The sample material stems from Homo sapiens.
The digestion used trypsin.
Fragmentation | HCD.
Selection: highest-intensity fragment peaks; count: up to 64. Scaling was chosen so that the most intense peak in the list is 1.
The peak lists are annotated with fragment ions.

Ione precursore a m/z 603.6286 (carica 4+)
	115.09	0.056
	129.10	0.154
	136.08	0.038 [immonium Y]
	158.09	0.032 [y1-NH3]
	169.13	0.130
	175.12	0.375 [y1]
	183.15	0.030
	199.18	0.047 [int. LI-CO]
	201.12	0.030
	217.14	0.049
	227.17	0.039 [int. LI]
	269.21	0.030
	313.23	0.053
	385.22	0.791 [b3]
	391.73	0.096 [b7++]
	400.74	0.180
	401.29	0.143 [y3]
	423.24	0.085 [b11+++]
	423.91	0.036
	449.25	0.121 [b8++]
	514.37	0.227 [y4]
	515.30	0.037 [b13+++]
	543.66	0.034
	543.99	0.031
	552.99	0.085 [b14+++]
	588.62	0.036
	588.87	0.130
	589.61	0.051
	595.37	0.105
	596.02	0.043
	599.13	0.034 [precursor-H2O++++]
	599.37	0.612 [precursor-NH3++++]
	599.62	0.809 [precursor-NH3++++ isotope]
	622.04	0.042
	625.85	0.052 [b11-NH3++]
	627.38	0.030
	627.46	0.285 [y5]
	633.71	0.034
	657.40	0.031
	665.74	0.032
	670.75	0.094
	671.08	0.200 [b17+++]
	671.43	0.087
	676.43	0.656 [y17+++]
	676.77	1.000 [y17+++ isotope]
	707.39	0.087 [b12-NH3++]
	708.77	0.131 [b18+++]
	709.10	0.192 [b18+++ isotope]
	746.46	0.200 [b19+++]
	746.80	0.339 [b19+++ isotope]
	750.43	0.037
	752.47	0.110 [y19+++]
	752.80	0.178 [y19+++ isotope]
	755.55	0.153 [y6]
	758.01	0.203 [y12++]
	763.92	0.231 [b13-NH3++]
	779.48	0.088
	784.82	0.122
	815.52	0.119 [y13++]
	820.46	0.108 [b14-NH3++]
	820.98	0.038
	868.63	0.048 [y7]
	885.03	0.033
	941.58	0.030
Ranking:
1) RLDIAGRDITRYLIKLLLLR, probability 99%
Cleavages seen: 12 of 19
Source protein: Actin-related protein 2 (ACTR2, P61160)
Residues: 181-200
Organism: Homo sapiens
Precursor neutral mass: 2410.485 Da